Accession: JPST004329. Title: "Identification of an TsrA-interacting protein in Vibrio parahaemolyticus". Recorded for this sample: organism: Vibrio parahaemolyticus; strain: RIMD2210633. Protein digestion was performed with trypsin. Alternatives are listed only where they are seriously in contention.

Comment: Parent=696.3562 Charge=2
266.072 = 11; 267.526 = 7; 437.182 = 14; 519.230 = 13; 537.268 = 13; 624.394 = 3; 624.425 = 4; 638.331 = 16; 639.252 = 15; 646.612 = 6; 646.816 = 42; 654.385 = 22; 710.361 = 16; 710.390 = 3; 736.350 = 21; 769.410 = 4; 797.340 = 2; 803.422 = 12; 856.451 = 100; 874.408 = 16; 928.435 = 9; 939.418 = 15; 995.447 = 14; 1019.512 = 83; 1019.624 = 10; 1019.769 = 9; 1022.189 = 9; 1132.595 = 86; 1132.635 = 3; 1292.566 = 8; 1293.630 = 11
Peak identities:
m/z 654.385: y6
m/z 769.410: y7
m/z 856.451: y8
m/z 1019.512: y9
m/z 1132.595: y10
m/z 646.816: y11 2+
m/z 995.447: b9
m/z 437.182: internal C[+57.0215]LY
Candidate: VC[+57.0215]LYSDSIGIHK (firm)
Theoretical neutral mass: 1390.6915 Da | Error: +4.6 ppm | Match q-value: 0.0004